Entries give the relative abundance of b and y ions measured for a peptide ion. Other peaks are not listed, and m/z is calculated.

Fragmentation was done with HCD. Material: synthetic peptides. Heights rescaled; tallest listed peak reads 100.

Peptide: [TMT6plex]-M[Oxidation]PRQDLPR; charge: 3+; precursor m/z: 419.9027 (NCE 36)
881.495 / 2 <y7>;
630.359 / 2 <b3>;
628.341 / 27 <y5>;
542.295 / 1 <b7++>;
500.283 / 26 <y4>;
493.768 / 5 <b6++>;
474.258 / 2 <b2>;
441.251 / 54 <y7++>;
437.226 / 33 <b5++>;
392.725 / 3 <y6++>;
385.256 / 100 <y3>;
379.713 / 1 <b4++>;
377.206 / 16 <b1>;
315.683 / 3 <b3++>;
272.172 / 49 <y2>;
175.119 / 58 <y1>;
136.589 / 2 <y2++>

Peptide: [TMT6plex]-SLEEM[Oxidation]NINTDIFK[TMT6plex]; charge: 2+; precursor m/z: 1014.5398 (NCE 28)
1652.804 / 4 <b12>;
1505.735 / 5 <b11>;
1469.751 / 4 <y10>;
1392.651 / 15 <b10>;
1340.708 / 6 <y9>;
1193.673 / 11 <y8>;
1079.630 / 9 <y7>;
1062.534 / 18 <b7>;
966.546 / 42 <y6>;
949.450 / 16 <b6>;
852.503 / 18 <y5>;
835.407 / 12 <b5>;
751.455 / 19 <y4>;
688.371 / 40 <b4>;
636.428 / 100 <y3>;
559.329 / 49 <b3>;
523.344 / 56 <y2>;
430.286 / 26 <b2>;
376.276 / 70 <y1>;
317.202 / 27 <b1>

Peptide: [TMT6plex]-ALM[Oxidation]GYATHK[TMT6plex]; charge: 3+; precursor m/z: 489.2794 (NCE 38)
953.496 / 3 <b7>;
905.504 / 1 <y6>;
852.449 / 7 <b6>;
781.412 / 10 <b5>;
685.419 / 13 <y4>;
618.348 / 33 <b4>;
614.382 / 28 <y3>;
561.327 / 9 <b3>;
545.781 / 1 <b8++>;
513.335 / 52 <y2>;
453.256 / 3 <y6++>;
424.745 / 2 <y5++>;
414.291 / 22 <b2>;
376.276 / 100 <y1>;
343.213 / 6 <y4++>;
307.695 / 23 <y3++>;
301.207 / 10 <b1>;
257.171 / 65 <y2++>

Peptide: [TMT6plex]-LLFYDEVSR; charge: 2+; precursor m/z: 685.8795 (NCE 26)
1196.640 / 14 <b8>;
1109.608 / 18 <b7>;
1028.505 / 43 <y8>;
1010.540 / 37 <b6>;
915.421 / 25 <y7>;
881.497 / 100 <b5>;
768.352 / 14 <y6>;
766.470 / 4 <b4>;
603.407 / 13 <b3>;
490.262 / 97 <y4>;
456.338 / 29 <b2>;
361.219 / 23 <y3>;
343.254 / 46 <b1>;
175.119 / 17 <y1>

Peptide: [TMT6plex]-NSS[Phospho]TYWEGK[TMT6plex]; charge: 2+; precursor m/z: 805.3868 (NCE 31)
1177.476 / 3 <b7>;
1048.434 / 2 <b6>;
1012.530 / 22 <y6>;
911.482 / 21 <y5>;
862.355 / 3 <b5>;
748.419 / 53 <y4>;
562.340 / 43 <y3>;
433.297 / 100 <y2>;
431.245 / 31 <b2>;
376.276 / 35 <y1>;
344.213 / 61 <b1>

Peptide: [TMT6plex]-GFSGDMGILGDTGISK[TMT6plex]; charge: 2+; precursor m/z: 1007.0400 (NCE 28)
1579.820 / 7 <y14>;
1550.772 / 9 <b14>;
1492.788 / 8 <y13>;
1437.688 / 5 <b13>;
1380.667 / 5 <b12>;
1320.740 / 55 <y11>;
1279.619 / 68 <b11>;
1189.699 / 16 <y10>;
1164.592 / 6 <b10>;
1132.677 / 4 <y9>;
1107.571 / 34 <b9>;
1019.593 / 41 <y8>;
994.487 / 40 <b8>;
906.509 / 42 <y7>;
881.402 / 15 <b7>;
849.488 / 9 <y6>;
824.381 / 15 <b6>;
734.461 / 96 <y5>;
693.341 / 100 <b5>;
633.413 / 14 <y4>;
578.314 / 7 <b4>;
576.392 / 5 <y3>;
521.292 / 13 <b3>;
463.308 / 39 <y2>;
434.260 / 14 <b2>;
376.276 / 23 <y1>;
287.192 / 5 <b1>

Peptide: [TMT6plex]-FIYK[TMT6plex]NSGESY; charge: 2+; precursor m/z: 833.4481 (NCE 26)
1289.657 / 27 <y9>;
1176.573 / 28 <y8>;
1124.687 / 3 <b5>;
1013.510 / 13 <y7>;
1010.644 / 6 <b4>;
742.911 / 59 <b9++>;
699.395 / 100 <b8++>;
656.252 / 2 <y6>;
653.386 / 9 <b3>;
634.874 / 13 <b7++>;
606.363 / 22 <b6++>;
562.847 / 15 <b5++>;
490.323 / 22 <b2>;
377.239 / 20 <b1>;
269.113 / 2 <y2>

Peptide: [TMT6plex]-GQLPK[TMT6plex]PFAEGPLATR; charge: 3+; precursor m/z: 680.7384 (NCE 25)
1058.563 / 24 <y10>;
961.510 / 2 <y9>;
933.548 / 18 <b14++>;
883.024 / 12 <b13++>;
877.512 / 2 <y14++>;
847.506 / 13 <b12++>;
814.442 / 10 <y8>;
813.482 / 8 <y13++>;
756.940 / 41 <y12++>;
743.405 / 10 <y7>;
742.437 / 17 <b10++>;
713.927 / 75 <b9++>;
649.405 / 18 <b8++>;
614.362 / 44 <y6>;
613.887 / 16 <b7++>;
557.341 / 4 <y5>;
540.352 / 2 <b6++>;
529.785 / 5 <y10++>;
528.334 / 25 <b3>;
491.826 / 100 <b5++>;
415.250 / 10 <b2>;
347.204 / 2 <y3>;
287.192 / 3 <b1>;
276.167 / 2 <y2>;
175.119 / 23 <y1>

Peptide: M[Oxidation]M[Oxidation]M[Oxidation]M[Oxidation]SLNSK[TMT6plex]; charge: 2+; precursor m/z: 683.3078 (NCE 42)
924.502 / 10 <y6>;
777.467 / 57 <y5>;
690.435 / 40 <y4>;
577.351 / 100 <y3>;
463.308 / 68 <y2>;
442.113 / 11 <b3>;
376.276 / 46 <y1>;
295.078 / 52 <b2>

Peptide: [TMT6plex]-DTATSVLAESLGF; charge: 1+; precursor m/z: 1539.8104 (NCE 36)
1204.626 / 8 <b10>;
1117.594 / 19 <b9>;
988.551 / 29 <b8>;
917.514 / 59 <b7>;
804.430 / 72 <b6>;
705.362 / 100 <b5>;
618.330 / 48 <b4>;
517.282 / 39 <b3>;
446.245 / 29 <b2>;
345.197 / 30 <b1>;
223.108 / 1 <y2>

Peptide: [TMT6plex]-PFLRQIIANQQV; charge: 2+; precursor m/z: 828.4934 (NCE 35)
1410.842 / 17 <b10>;
1329.764 / 7 <y11>;
1282.783 / 40 <b9>;
1182.695 / 7 <y10>;
1168.740 / 27 <b8>;
1097.703 / 30 <b7>;
984.619 / 22 <b6>;
871.535 / 7 <b5>;
769.954 / 69 <b11++>;
743.477 / 14 <b4>;
705.925 / 100 <b10++>;
641.895 / 78 <b9++>;
587.375 / 10 <b3>;
584.874 / 38 <b8++>;
549.355 / 46 <b7++>;
492.813 / 29 <b6++>;
474.291 / 14 <b2>;
374.203 / 6 <y3>;
246.145 / 13 <y2>;
118.086 / 2 <y1>

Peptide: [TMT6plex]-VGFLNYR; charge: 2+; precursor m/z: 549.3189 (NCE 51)
923.519 / 2 <b6>;
769.399 / 7 <y6>;
760.456 / 4 <b5>;
646.413 / 5 <b4>;
565.309 / 5 <y4>;
533.328 / 70 <b3>;
452.225 / 5 <y3>;
386.260 / 100 <b2>;
338.182 / 18 <y2>;
329.239 / 33 <b1>;
175.119 / 74 <y1>

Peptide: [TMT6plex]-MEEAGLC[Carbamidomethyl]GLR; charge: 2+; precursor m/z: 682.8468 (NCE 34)
1190.575 / 33 <b9>;
1077.491 / 47 <b8>;
1020.469 / 25 <b7>;
1004.483 / 53 <y9>;
875.440 / 44 <y8>;
860.439 / 55 <b6>;
747.354 / 76 <b5>;
746.398 / 59 <y7>;
690.333 / 29 <b4>;
675.361 / 25 <y6>;
619.296 / 51 <b3>;
618.339 / 5 <y5>;
505.255 / 10 <y4>;
490.253 / 45 <b2>;
361.211 / 47 <b1>;
345.224 / 14 <y3>;
288.203 / 10 <y2>;
175.119 / 100 <y1>

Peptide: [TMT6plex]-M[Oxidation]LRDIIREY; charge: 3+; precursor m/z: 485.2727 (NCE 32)
808.420 / 60 <y6>;
693.393 / 80 <y5>;
580.309 / 100 <y4>;
539.306 / 60 <y8++>;
494.297 / 40 <b6++>;
490.290 / 20 <b2>;
482.764 / 20 <y7++>;
467.225 / 40 <y3>;
437.755 / 40 <b5++>;
381.212 / 40 <b4++>;
377.206 / 20 <b1>;
182.081 / 40 <y1>